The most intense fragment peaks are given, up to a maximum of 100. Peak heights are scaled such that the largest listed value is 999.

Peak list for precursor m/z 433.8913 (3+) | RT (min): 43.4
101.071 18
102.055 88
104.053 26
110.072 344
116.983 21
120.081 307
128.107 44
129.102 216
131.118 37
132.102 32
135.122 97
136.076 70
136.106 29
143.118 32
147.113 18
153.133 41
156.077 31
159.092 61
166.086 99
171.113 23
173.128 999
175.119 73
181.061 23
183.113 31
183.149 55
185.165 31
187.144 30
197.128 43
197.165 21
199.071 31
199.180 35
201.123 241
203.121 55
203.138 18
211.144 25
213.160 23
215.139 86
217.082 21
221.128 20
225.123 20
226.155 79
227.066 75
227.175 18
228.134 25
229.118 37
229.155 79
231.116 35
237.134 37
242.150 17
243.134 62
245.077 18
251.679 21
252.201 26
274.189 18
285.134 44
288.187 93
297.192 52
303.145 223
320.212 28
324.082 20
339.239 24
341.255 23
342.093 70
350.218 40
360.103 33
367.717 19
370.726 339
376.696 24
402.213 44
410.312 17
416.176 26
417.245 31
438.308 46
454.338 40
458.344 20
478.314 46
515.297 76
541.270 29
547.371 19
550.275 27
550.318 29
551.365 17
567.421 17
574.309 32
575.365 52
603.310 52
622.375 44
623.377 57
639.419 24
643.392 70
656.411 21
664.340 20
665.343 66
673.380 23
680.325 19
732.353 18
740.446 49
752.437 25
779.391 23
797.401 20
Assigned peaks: 102.055: Imm-E; 110.072: Imm-H; 120.081: Imm-F; 166.086: y(1); 173.128: a(2); 183.113: b(2)-H2O; 185.165: int. LV-CO; 201.123: b(2); 213.160: int. LV; 215.139: int. LE-CO; 217.082: int. ED-CO; 225.123: int. LE-H2O; 226.155: int. PK; 227.066: int. ED-H2O; 237.134: int. VH; 243.134: int. LE; 245.077: int. ED; 285.134: y(2)-H2O; 303.145: y(2); 339.239: int. PKL; 341.255: int. KLV; 342.093: int. EDD-H2O; 350.218: int. LVH; 360.103: int. EDD; 370.726: y(6)^2+; 402.213: y(3); 438.308: int. PKLV; 478.314: int. KLVH; 515.297: y(4); 541.270: y(9)-H2O^2+; 550.275: y(9)^2+; 575.365: int. PKLVH; 643.392: y(5); 740.446: y(6)
Likeliest peptide: SLEDDPKLVHF (confident, 99%)
Modified residues: none; Theoretical neutral mass: 1298.6507 Da; Error: +1.1 ppm; Bonds covered: 7 of 10; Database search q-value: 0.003; Protein match: Nebulin (Neb, A0A571BF58); Taxon: Mus musculus; Specificity: one end was not made by the enzyme; Order taken from the database: S1-L2, E3-D5

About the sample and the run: The biological source of the sample is Mus musculus. Sample details: treatment: pulsed SILAC heavy lysine diet. Peptides were produced with trypsin as the protease. Peptide fragmentation: HCD.